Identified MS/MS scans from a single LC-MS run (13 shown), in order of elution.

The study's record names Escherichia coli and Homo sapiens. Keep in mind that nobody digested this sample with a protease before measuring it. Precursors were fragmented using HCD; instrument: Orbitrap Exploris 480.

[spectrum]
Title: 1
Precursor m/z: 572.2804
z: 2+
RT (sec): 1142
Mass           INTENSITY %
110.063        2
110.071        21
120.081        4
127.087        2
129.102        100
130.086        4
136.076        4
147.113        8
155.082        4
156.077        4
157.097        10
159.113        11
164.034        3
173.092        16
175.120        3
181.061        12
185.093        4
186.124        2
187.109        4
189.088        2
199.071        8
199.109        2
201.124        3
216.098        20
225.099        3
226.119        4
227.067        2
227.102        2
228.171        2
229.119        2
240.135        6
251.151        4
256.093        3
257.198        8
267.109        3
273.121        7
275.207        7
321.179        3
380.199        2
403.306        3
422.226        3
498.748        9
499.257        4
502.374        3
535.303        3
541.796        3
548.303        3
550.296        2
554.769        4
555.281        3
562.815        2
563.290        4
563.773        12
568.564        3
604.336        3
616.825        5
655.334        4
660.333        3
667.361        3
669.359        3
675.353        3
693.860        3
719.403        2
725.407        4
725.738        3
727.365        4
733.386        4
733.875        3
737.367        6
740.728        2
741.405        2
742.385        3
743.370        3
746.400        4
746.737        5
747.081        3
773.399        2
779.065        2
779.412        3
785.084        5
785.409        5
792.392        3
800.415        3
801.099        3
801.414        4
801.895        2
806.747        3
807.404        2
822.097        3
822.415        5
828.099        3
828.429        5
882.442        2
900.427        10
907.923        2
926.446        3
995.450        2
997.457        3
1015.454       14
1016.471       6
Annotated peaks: y1 = 147.113, y3 = 321.179, y4 = 422.226, y5 = 535.303, y7 = 737.367, y8 = 900.427, y9 = 1015.454, b9 = 997.457, y1-H2O = 129.102, y1-NH3 = 130.086, b2-H2O = 226.119, b2-NH3 = 227.102, precursor-NH3^2 = 563.773, Y immonium = 136.076
Peptide call: KDYSDITSSK
How sure: good, 90%
Formula: C48H78N12O20
Source protein: Transcription initiation factor IIE subunit beta (GTF2E2, P29084)
Precursor neutral mass: 1142.546 Da

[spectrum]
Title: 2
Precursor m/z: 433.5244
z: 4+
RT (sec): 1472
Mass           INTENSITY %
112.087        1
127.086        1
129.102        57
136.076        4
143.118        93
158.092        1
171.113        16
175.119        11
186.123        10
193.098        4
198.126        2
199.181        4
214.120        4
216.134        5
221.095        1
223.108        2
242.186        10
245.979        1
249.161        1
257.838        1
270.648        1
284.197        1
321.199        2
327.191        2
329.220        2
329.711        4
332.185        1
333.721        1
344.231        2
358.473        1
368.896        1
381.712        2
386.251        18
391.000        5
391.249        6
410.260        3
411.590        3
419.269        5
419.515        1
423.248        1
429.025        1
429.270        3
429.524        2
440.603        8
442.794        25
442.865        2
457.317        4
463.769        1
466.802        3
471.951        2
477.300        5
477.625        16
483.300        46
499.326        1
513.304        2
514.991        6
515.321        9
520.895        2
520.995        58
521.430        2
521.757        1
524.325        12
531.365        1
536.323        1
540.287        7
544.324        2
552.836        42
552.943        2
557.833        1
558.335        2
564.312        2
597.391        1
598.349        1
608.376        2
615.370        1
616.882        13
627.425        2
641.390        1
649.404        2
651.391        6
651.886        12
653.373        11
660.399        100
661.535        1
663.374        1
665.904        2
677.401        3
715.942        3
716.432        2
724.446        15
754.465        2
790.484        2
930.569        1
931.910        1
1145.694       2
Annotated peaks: y1 = 175.119, y5^2 = 329.711, y6^2 = 386.251, y6^3 = 257.838, y7^2 = 442.794, y8^2 = 524.325, y9^2 = 552.836, y9^3 = 368.896, y10^2 = 616.882, y10^3 = 411.590, y11^2 = 660.399, y11^3 = 440.603, y12^2 = 724.446, y12^3 = 483.300, y13^3 = 520.995, y13^4 = 391.000, y14^4 = 419.269, b2 = 171.113, b3 = 284.197, b5 = 499.326, b6 = 627.425, y1-NH3 = 158.092, y5-NH3 = 641.390, y5-NH3^2 = 321.199, y6-NH3 = 754.465, y9-NH3^2 = 544.324, y10-NH3^2 = 608.376, y11-H2O^2 = 651.391, y11-NH3^2 = 651.886, b7-H2O^2 = 333.721, a2 = 143.118, precursor-H2O^4 = 429.025, precursor-NH3^4 = 429.270, internal-KG = 186.123, internal-KS-H2O = 198.126, internal-KS = 216.134, internal-IK = 242.186, internal-IKS = 329.220, internal-KSK = 344.231, internal-IKSK = 457.317, R-NH3 immonium = 112.087, Y immonium = 136.076, y13^4 iso1 = 391.249, precursor-NH3^4 iso1 = 429.524
Peptide call: GIIKSKGYILQAKRR
How sure: firm, 99%
Formula: C78H139N25O19
Source protein: Glutamate--cysteine ligase regulatory subunit (GCLM, P48507)
Precursor neutral mass: 1730.068 Da

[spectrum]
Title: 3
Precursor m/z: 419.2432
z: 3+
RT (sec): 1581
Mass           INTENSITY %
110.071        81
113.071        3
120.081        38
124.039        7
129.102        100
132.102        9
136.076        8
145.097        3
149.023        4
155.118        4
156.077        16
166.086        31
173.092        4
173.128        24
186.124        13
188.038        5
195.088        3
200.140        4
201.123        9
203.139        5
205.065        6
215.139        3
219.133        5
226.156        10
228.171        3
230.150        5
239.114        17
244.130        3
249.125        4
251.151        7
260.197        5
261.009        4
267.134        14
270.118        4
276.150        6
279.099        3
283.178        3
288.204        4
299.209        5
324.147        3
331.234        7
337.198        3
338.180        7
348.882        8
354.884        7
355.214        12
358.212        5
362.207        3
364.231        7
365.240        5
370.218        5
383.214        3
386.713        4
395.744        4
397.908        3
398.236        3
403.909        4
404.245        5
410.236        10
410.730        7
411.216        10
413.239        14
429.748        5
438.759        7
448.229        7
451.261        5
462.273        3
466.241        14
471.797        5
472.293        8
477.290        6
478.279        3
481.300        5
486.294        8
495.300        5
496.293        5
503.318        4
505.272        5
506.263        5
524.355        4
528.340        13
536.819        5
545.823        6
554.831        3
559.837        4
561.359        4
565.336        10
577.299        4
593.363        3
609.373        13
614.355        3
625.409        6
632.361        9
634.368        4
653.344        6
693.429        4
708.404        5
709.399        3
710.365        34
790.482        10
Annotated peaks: y1 = 166.086, y2 = 267.134, y5 = 565.336, y6 = 693.429, y7 = 790.482, y7^2 = 395.744, y10^2 = 559.837, b2 = 239.114, b3 = 338.180, b4 = 466.241, b8^2 = 438.759, b9^2 = 495.300, b10^2 = 545.823, y2-H2O = 249.125, y3-H2O = 362.207, y8-NH3^2 = 451.261, b4-H2O = 448.229, b8-H2O^2 = 429.748, b9-H2O^2 = 486.294, b10-H2O^2 = 536.819, precursor-H2O^3 = 413.239, internal-PKG = 283.178, internal-GKI = 299.209, internal-PKGKI = 524.355, H immonium = 110.071, F immonium = 120.081
Peptide call: HTVQPKGKITF
How sure: firm, 99%
Formula: C58H94N16O15
Precursor neutral mass: 1254.708 Da

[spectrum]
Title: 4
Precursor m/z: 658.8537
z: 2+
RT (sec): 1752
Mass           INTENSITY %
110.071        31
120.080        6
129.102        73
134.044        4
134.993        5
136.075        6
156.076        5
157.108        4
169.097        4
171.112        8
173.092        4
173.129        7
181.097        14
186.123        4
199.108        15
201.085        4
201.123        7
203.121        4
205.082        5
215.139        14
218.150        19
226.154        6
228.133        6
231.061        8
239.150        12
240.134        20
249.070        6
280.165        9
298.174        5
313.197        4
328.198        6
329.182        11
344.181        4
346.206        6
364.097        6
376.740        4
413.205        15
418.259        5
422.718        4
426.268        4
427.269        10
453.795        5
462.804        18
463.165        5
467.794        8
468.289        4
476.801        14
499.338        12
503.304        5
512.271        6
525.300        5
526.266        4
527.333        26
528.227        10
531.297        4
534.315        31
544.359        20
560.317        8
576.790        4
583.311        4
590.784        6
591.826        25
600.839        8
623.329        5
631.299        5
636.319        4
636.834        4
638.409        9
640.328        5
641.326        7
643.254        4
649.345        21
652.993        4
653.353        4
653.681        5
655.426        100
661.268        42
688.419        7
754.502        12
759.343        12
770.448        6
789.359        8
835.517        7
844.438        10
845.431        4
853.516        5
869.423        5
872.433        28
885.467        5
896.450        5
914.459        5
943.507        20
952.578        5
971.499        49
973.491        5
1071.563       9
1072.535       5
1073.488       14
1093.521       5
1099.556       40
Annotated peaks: y2 = 218.150, y3 = 346.206, b6 = 759.343, b7 = 872.433, b8 = 971.499, b9 = 1099.556, y2-NH3 = 201.123, y3-H2O = 328.198, y3-NH3 = 329.182, y4-H2O = 427.269, a2 = 203.121, a7 = 844.438, a8 = 943.507, a9 = 1071.563
Peptide call: MVDREQLVQKA
How sure: firm, 99%
Formula: C55H97N17O18S
Source protein: 14-3-3 protein gamma (YWHAG, P61981)
Precursor neutral mass: 1315.693 Da

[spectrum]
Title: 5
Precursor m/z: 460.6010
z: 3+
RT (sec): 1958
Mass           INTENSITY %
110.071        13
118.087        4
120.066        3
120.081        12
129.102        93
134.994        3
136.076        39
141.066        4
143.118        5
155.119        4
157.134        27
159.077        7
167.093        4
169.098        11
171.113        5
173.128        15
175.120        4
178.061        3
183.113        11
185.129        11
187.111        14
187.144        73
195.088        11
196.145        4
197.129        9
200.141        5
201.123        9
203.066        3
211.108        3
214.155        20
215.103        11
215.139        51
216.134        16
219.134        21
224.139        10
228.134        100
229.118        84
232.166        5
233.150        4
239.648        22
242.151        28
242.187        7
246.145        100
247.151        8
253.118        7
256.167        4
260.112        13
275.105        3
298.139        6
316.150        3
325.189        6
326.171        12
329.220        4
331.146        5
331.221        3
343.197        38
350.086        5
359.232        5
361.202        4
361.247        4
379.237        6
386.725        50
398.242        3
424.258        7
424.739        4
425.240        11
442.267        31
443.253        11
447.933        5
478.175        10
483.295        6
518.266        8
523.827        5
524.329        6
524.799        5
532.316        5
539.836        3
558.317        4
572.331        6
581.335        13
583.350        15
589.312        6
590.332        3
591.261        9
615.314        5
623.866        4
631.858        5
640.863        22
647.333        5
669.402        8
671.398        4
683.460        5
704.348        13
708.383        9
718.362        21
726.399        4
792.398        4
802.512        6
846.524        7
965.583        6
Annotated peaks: y1 = 120.066, y2 = 233.150, y3 = 361.247, y7 = 802.512, y8 = 965.583, y8^2 = 483.295, y9^2 = 539.836, y10^2 = 583.350, y11^2 = 640.863, b2 = 215.103, y2-H2O = 215.139, y11-H2O^2 = 631.858, a2 = 187.111, Y immonium = 136.076
Peptide call: VDSLYNKAKKLT
How sure: good, 90%
Formula: C62H106N16O19
Source protein: 26S proteasome non-ATPase regulatory subunit 11 (PSMD11, O00231)
Precursor neutral mass: 1378.781 Da

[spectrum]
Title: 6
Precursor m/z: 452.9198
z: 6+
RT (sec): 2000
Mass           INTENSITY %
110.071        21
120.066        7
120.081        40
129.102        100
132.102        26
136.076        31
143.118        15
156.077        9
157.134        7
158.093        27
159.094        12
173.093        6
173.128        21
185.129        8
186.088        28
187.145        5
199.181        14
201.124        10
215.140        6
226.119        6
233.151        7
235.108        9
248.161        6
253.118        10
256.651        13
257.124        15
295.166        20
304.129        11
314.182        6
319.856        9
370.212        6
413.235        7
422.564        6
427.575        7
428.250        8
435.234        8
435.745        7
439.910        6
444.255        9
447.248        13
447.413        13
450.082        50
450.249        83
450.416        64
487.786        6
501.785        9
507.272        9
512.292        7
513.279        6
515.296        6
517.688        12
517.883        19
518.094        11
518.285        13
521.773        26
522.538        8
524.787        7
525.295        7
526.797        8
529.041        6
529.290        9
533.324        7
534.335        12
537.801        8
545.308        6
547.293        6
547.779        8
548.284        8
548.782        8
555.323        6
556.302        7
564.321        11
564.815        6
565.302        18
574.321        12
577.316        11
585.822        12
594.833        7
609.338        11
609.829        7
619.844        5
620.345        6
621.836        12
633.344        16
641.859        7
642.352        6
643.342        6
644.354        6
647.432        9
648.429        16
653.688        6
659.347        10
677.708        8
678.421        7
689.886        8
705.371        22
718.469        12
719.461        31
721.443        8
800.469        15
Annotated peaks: y1 = 156.077, y2 = 257.124, y4 = 512.292, y4^2 = 256.651, y9^2 = 521.773, y10^2 = 585.822, y11^2 = 659.347, y11^3 = 439.910, b10^2 = 641.859, y10-NH3^2 = 577.316, b10-NH3^2 = 633.344, b11-NH3^2 = 689.886, precursor-NH3^6 = 450.082, H immonium = 110.071, F immonium = 120.081, Y immonium = 136.076, precursor-NH3^6 iso1 = 450.249, precursor-NH3^6 iso2 = 450.416
Peptide call: KERIGHRYIEIFKSSRAEVRTH
How sure: good, 90%
Formula: C119H194N40O33
Precursor neutral mass: 2711.475 Da

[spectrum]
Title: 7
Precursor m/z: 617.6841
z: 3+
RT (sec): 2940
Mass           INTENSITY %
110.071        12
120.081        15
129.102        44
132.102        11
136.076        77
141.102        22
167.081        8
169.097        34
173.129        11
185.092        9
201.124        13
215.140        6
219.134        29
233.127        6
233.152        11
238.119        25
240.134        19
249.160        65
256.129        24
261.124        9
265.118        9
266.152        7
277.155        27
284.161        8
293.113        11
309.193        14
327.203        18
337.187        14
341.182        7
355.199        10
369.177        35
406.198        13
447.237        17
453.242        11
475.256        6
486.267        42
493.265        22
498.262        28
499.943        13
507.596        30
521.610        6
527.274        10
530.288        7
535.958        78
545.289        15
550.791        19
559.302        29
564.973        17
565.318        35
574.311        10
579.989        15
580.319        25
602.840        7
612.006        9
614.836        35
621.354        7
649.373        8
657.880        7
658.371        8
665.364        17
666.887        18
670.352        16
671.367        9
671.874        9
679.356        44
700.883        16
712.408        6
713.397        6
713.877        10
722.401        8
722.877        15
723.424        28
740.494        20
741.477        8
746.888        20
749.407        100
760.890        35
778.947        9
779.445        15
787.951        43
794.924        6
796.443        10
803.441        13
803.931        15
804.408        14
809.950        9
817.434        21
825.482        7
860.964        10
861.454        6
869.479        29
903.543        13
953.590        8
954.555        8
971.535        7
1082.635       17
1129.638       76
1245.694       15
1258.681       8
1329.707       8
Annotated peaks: y1 = 132.102, y2 = 233.152, y4 = 493.265, y5 = 621.354, y10^2 = 602.840, y11^2 = 666.887, y12^2 = 723.424, y13^2 = 787.951, y14^2 = 869.479, y14^3 = 579.989, b2 = 277.155, b3 = 406.198, b9^2 = 559.302, b13^2 = 809.950, y2-H2O = 215.140, y4-H2O = 475.256, y11-H2O^2 = 657.880, y11-NH3^2 = 658.371, y13-H2O^2 = 778.947, y13-NH3^2 = 779.445, y14-NH3^2 = 860.964, b8-H2O = 971.535, b8-H2O^2 = 486.267, b9-NH3^2 = 550.791, b11-NH3^2 = 671.367, a2 = 249.160, precursor-NH3^3 = 612.006, Y immonium = 136.076, y14^3 iso1 = 580.319, b11-NH3^2 iso1 = 671.874
Peptide call: LYELKEGRQIKPYTL
How sure: firm, 99%
Formula: C86H139N21O24
Source protein: Proteasome subunit beta type-3 (PSMB3, P49720)
Precursor neutral mass: 1850.030 Da

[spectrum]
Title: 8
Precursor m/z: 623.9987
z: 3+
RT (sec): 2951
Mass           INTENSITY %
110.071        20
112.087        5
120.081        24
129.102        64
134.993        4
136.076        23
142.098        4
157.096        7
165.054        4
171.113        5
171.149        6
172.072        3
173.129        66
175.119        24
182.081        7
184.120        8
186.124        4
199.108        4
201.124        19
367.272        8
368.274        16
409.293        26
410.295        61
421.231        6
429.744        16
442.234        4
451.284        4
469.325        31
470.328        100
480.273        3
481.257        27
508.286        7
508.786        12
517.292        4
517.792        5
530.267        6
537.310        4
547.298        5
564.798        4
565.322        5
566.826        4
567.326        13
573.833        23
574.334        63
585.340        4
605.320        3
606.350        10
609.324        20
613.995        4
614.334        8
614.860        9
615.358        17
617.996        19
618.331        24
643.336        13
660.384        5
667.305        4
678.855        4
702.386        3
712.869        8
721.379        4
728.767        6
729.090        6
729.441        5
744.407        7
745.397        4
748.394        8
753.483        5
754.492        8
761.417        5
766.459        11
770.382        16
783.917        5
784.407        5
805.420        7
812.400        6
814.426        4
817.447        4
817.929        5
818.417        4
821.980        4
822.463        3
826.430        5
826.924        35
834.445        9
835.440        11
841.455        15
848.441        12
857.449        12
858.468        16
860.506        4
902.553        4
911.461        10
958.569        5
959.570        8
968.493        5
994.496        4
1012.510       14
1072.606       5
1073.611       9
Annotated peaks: y1 = 175.119, y4 = 547.298, y5 = 660.384, y6 = 761.417, y7 = 858.468, y7^2 = 429.744, y8^2 = 480.273, y10^2 = 643.336, y11^2 = 721.379, y13^2 = 835.440, b2 = 201.124, b5 = 585.340, b6 = 748.394, b7 = 911.461, b8 = 1012.510, b13^2 = 783.917, b14^2 = 848.441, y4-NH3 = 530.267, y6-NH3 = 744.407, y7-NH3 = 841.455, y7-NH3^2 = 421.231, y11-NH3^2 = 712.869, y12-NH3^2 = 770.382, y13-H2O^2 = 826.430, y13-NH3^2 = 826.924, b5-H2O = 567.326, b8-H2O = 994.496, a2 = 173.129, precursor-H2O^3 = 617.996, precursor-NH3^3 = 618.331, R-NH3 immonium = 112.087, Y immonium = 136.076
Peptide call: SILDRYYTPTISRER
How sure: firm, 99%
Formula: C82H132N24O26
Source protein: Proteasome subunit beta type-2 (PSMB2, P49721)
Precursor neutral mass: 1868.974 Da

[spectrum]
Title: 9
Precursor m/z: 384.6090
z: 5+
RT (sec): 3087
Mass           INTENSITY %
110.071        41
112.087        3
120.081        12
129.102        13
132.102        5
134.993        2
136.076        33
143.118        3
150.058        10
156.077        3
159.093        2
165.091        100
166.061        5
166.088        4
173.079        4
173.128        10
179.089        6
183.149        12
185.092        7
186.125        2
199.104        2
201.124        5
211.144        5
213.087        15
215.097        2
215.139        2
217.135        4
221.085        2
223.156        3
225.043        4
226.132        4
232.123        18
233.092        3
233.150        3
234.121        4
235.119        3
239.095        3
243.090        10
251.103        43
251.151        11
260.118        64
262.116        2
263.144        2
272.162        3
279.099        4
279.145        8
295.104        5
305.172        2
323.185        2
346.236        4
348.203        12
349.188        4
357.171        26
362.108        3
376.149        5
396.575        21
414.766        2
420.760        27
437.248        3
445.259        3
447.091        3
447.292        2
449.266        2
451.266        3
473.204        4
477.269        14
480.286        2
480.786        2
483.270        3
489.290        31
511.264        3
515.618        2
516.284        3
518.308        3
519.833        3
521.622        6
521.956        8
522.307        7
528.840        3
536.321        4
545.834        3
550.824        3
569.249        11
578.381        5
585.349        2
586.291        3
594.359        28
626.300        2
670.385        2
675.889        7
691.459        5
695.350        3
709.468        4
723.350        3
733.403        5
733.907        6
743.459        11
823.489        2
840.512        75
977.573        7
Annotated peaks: y1 = 150.058, y2 = 263.144, y6 = 743.459, y7 = 840.512, y7^2 = 420.760, y8 = 977.573, y8^2 = 489.290, y9^2 = 545.834, y10^2 = 594.359, y10^3 = 396.575, y11^2 = 675.889, y12^2 = 733.403, y13^3 = 521.622, b2 = 260.118, b3 = 357.171, b3^2 = 179.089, b5 = 569.249, y7-NH3 = 823.489, b2-NH3 = 243.090, a2 = 232.123, internal-PI-CO = 183.149, internal-PD-CO = 185.092, internal-PI = 211.144, internal-PD = 213.087, internal-IH-CO = 223.156, internal-HP = 235.119, internal-DY-CO = 251.103, internal-IH = 251.151, internal-DY = 279.099, internal-PIH = 348.203, internal-PDY = 376.149, internal-PIHP = 445.259, internal-PPDY = 473.204, internal-YPIH = 511.264, internal-PPRVK = 578.381, internal-PDYPI = 586.291, internal-PPRVKL = 691.459, internal-PDYPIH = 723.350, H immonium = 110.071, R-NH3 immonium = 112.087, Y immonium = 136.076, y13^3 iso1 = 521.956, y12^2 iso1 = 733.907
Peptide call: RCPPDYPIHPPRVKLM
How sure: firm, 99%
Formula: C87H139N25O20S2
Source protein: Ubiquitin-conjugating enzyme E2 Z (UBE2Z, Q9H832)
Precursor neutral mass: 1918.009 Da

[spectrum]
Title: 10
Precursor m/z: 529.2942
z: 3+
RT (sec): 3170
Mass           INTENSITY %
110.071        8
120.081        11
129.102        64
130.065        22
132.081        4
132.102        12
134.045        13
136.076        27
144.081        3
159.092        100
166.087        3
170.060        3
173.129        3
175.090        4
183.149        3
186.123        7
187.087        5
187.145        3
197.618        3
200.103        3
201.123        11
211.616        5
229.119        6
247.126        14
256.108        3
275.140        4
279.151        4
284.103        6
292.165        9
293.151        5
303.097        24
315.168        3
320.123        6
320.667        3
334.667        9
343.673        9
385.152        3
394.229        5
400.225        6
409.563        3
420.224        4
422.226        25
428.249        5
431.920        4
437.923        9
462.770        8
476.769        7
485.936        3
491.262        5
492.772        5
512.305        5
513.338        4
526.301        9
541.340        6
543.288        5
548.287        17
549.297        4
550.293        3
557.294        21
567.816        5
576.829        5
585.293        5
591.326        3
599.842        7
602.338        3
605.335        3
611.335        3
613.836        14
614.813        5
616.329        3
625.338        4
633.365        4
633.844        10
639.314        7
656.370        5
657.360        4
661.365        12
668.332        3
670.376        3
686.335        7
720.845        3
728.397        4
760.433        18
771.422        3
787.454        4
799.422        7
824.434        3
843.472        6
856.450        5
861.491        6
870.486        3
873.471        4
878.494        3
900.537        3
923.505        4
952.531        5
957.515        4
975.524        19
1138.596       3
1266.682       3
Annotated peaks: y1 = 132.102, y2 = 247.126, y5 = 602.338, y7 = 787.454, y7^2 = 394.229, y8 = 900.537, b4 = 422.226, b4^2 = 211.616, b5 = 585.293, b5^2 = 293.151, b6 = 686.335, b6^2 = 343.673, b7 = 799.422, b8 = 856.450, b9^2 = 492.772, b10^2 = 557.294, b11^2 = 613.836, b12^2 = 670.376, y2-H2O = 229.119, b6-H2O = 668.332, b6-H2O^2 = 334.667, b10-H2O^2 = 548.287, b12-H2O^2 = 661.365, a7 = 771.422, internal-GKE = 315.168, internal-IGKE = 428.249, H immonium = 110.071, Y immonium = 136.076
Peptide call: ARGHYTIGKEIIDL
How sure: firm, 99%
Formula: C71H116N20O21
Precursor neutral mass: 1584.861 Da

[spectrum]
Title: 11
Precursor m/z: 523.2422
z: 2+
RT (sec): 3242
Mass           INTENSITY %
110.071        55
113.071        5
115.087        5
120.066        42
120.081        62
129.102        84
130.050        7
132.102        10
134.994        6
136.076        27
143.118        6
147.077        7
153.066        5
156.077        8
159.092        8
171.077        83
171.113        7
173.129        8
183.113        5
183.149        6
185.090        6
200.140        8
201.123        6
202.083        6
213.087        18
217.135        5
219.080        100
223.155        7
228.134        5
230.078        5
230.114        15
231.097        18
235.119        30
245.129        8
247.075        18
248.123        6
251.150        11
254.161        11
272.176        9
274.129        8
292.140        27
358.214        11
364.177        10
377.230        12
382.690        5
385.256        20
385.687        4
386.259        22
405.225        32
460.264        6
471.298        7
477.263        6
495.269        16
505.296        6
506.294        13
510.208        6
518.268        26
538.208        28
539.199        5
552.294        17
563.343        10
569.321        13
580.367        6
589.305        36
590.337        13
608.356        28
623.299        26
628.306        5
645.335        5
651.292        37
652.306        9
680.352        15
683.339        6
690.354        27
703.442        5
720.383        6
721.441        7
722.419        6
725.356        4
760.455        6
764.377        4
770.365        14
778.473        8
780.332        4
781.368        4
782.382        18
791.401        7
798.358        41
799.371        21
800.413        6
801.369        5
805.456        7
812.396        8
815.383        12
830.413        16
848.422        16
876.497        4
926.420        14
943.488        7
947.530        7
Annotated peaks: y1 = 120.066, y2 = 248.123, y5 = 645.335, b2 = 247.075, b5 = 538.208, b6 = 651.292, b7 = 798.358, b8 = 926.420, y2-H2O = 230.114, y2-NH3 = 231.097, y5-NH3 = 628.306, y6-NH3 = 725.356, y7-NH3 = 782.382, a2 = 219.080, a6 = 623.299, a7 = 770.365, internal-GPH = 292.140, internal-GPHI = 405.225, H immonium = 110.071, F immonium = 120.081
Peptide call: DMGPHIFQT
How sure: firm, 99%
Formula: C46H68N12O14S
Source protein: Proteasome subunit alpha type-1 (PSMA1, P25786)
Precursor neutral mass: 1044.470 Da
Another precursor seems to contribute: HPFLLLGTTANRTQ (3+), giving y1 = 147.077, b2 = 235.119, b4 = 495.269, y4 = 518.268, y5 = 589.305, b5 = 608.356, y6 = 690.354, b6 = 721.441, y7 = 791.401, y8 = 848.422

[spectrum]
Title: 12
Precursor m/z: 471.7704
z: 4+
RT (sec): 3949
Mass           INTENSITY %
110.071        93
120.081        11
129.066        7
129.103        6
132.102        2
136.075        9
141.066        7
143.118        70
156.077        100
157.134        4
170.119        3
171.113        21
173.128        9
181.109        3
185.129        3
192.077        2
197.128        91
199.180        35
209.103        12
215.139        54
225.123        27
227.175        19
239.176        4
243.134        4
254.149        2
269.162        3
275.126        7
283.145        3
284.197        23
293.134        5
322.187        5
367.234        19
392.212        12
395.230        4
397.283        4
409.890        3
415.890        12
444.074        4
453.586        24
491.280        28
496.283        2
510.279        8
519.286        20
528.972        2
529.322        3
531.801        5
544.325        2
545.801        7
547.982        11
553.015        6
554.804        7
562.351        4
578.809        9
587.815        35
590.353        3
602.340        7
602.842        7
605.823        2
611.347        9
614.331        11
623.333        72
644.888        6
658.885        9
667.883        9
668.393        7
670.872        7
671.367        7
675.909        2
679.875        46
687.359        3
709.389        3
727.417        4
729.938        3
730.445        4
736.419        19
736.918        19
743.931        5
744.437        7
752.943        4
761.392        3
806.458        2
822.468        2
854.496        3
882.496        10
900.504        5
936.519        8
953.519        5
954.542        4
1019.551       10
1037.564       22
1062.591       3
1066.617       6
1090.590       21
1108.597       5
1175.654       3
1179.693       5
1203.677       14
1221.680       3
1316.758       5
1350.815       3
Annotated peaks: y1 = 156.077, y2 = 293.134, y5 = 709.389, y6 = 822.468, y7 = 936.519, y8 = 1037.564, y8^2 = 519.286, y9^2 = 587.815, y9^3 = 392.212, y10^2 = 623.333, y10^3 = 415.890, y11^2 = 679.875, y11^3 = 453.586, y12^2 = 736.419, y12^3 = 491.280, y13^3 = 528.972, y14^3 = 547.982, b2 = 243.134, b10 = 1062.591, b10^2 = 531.801, y2-H2O = 275.126, y8-H2O = 1019.551, y8-H2O^2 = 510.279, y9-H2O^2 = 578.809, y10-H2O^2 = 614.331, y11-H2O^2 = 670.872, y11-NH3^2 = 671.367, y12-H2O^2 = 727.417, b2-H2O = 225.123, b4-H2O = 395.230, a2 = 215.139, internal-LG-CO = 143.118, internal-LA-CO = 157.134, internal-LG = 171.113, internal-AH-CO = 181.109, internal-LA = 185.129, internal-II-CO = 199.180, internal-AH = 209.103, internal-II = 227.175, internal-LGI = 284.197, internal-LAH = 322.187, internal-LGII = 397.283, H immonium = 110.071, F immonium = 120.081, y12^2 iso1 = 736.918
Peptide call: ELGIILAHTNLRLFHH
How sure: firm, 99%
Formula: C87H138N26O21
Source protein: Bifunctional purine biosynthesis protein ATIC (ATIC, P31939)
Precursor neutral mass: 1883.052 Da

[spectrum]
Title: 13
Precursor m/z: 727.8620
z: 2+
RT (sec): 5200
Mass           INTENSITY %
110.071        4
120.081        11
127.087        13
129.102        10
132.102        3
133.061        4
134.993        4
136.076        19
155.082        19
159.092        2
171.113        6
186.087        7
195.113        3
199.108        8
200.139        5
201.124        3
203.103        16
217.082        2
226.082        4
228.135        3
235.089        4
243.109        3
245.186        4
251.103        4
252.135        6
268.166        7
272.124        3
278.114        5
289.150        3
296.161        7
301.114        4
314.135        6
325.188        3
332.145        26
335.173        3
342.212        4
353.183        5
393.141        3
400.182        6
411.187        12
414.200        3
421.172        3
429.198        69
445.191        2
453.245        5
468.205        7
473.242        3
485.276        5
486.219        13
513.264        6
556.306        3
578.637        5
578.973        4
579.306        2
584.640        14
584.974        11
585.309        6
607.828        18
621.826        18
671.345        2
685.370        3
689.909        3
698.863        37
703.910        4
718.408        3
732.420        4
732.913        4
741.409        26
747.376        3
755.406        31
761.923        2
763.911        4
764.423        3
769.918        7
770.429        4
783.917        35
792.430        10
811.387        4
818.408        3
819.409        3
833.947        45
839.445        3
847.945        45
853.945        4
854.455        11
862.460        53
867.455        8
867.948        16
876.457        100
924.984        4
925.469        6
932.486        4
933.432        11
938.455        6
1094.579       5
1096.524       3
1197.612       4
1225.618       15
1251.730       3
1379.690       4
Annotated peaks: y1 = 132.102, y2 = 245.186, b3 = 272.124, b4 = 400.182, b5 = 513.264, b8 = 818.408, b9 = 933.432, a2 = 129.102, F immonium = 120.081, Y immonium = 136.076
Peptide call: VGDQISFADYNLL
How sure: good, 90%
Formula: C66H99N15O22
Source protein: Glutathione S-transferase P (GSTP1, P09211)
Precursor neutral mass: 1453.709 Da